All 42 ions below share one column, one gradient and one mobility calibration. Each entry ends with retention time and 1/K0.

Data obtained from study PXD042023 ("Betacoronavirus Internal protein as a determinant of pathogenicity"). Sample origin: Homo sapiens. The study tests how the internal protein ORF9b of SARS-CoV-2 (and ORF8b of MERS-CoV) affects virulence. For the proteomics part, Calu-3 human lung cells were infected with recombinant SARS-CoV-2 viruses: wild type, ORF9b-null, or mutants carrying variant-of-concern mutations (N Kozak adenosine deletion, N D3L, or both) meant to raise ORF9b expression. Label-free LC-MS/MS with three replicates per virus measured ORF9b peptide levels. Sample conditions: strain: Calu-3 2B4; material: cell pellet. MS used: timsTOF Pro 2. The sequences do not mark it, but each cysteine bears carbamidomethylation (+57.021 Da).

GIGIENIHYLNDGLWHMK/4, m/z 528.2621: 42.9 min, 1/K0 0.847
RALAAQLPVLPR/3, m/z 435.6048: 33.8 min, 1/K0 0.787
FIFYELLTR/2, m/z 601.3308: 50.0 min, 1/K0 0.917
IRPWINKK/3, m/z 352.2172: 11.5 min, 1/K0 0.695
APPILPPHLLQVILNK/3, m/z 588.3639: 50.1 min, 1/K0 0.833
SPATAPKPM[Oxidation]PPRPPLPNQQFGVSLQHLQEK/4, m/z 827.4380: 35.5 min, 1/K0 1.124
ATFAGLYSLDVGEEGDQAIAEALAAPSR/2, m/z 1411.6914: 52.8 min, 1/K0 1.385
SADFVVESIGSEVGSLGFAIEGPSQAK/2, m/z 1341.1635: 53.8 min, 1/K0 1.361
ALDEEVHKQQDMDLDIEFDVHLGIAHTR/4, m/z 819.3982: 40.9 min, 1/K0 1.029
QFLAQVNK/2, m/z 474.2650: 21.0 min, 1/K0 0.811
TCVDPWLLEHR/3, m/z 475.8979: 34.3 min, 1/K0 0.792
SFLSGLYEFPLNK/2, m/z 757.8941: 49.6 min, 1/K0 1.027
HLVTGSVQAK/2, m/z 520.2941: 10.4 min, 1/K0 0.845
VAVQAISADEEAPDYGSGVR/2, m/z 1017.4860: 33.3 min, 1/K0 1.153
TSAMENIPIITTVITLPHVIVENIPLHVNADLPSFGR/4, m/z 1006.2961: 58.5 min, 1/K0 1.122
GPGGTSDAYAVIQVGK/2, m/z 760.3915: 32.5 min, 1/K0 1.004
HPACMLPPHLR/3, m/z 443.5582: 20.4 min, 1/K0 0.750
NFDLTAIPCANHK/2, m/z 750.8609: 33.0 min, 1/K0 1.031
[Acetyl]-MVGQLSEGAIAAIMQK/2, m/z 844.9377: 55.2 min, 1/K0 1.193
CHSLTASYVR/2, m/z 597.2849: 14.9 min, 1/K0 0.910
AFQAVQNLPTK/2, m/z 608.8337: 27.0 min, 1/K0 0.913
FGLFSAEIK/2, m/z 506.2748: 41.1 min, 1/K0 0.865
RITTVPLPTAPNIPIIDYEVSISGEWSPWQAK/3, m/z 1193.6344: 54.6 min, 1/K0 1.193
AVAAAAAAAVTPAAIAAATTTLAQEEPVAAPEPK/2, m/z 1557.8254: 51.5 min, 1/K0 1.529
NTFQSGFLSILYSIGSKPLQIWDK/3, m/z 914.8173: 57.8 min, 1/K0 0.990
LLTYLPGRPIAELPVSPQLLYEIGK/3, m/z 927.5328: 52.6 min, 1/K0 1.056
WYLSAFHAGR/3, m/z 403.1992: 33.7 min, 1/K0 0.753
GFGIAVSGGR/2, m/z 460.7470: 26.0 min, 1/K0 0.803
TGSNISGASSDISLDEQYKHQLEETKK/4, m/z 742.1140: 27.3 min, 1/K0 0.944
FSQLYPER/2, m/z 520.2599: 24.1 min, 1/K0 0.844
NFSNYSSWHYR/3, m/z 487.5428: 26.1 min, 1/K0 0.781
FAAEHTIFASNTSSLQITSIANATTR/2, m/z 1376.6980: 42.7 min, 1/K0 1.414
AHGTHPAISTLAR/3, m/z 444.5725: 12.4 min, 1/K0 0.805
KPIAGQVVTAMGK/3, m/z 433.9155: 21.3 min, 1/K0 0.778
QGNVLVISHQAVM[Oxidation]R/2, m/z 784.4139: 22.9 min, 1/K0 1.072
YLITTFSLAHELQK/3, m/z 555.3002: 41.6 min, 1/K0 0.883
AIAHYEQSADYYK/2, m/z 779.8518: 19.7 min, 1/K0 1.017
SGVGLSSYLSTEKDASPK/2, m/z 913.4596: 30.2 min, 1/K0 1.180
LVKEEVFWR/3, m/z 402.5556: 29.5 min, 1/K0 0.766
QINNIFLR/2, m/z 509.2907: 34.5 min, 1/K0 0.864
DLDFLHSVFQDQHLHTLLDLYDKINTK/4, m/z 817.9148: 52.6 min, 1/K0 1.003
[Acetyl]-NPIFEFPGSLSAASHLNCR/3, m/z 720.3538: 43.9 min, 1/K0 0.987